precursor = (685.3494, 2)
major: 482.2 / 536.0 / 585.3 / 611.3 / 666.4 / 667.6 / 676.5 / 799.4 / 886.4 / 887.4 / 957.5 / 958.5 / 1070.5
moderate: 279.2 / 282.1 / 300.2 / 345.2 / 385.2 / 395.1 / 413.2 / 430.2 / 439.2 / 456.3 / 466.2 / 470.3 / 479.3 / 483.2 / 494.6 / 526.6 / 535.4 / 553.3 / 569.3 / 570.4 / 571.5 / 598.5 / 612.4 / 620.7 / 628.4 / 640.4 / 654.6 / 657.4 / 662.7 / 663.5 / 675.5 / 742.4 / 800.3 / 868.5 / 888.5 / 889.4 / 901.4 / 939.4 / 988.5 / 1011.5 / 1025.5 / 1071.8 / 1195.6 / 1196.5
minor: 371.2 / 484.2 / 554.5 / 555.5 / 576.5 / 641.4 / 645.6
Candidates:
1) EAVLASGMEHGLR, confident
Mods: none | Share of listed intensity explained: 70% | Bonds covered: 10 of 12 | Species: Myxococcus xanthus
Peaks accounted for: 282.1 [b3-H2O+], 300.2 [b3+], 345.2 [y3+], 385.2 [a4+], 395.1 [b4-H2O+], 413.2 [b4+], 456.3 [a5+], 466.2 [b5-H2O+], 479.3 [y9++], 482.2 [y4+], 483.2 [y4+ 13C], 484.2 [b5+], 536.0 [y10++], 553.3 [b6-H2O+], 585.3 [y11++], 611.3 [y5+], 612.4 [y5+ 13C], 628.4 [b7+], 676.5 [prec-H2O++], 742.4 [y6+], 799.4 [y7+], 800.3 [y7+ 13C], 868.5 [y8-H2O+], 886.4 [y8+], 887.4 [y8+ 13C], 939.4 [y9-H2O+], 957.5 [y9+], 958.5 [y9+ 13C], 1025.5 [b10+], 1070.5 [y10+], 1195.6 [b12+], 1196.5 [b12+ 13C]

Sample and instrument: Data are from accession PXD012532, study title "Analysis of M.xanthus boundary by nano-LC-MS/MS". The sample derives from Myxococcus xanthus DK 1622. Sample details: strain: DK1622; material: colony cells from interaction zone; medium: CTT agar (1.5%); pairing: wild type with wild type (non-boundary); genotype: wild type. The protease here was trypsin. Measured on LTQ Orbitrap Velos (CID). Fragment m/z values are accurate only to about 0.5.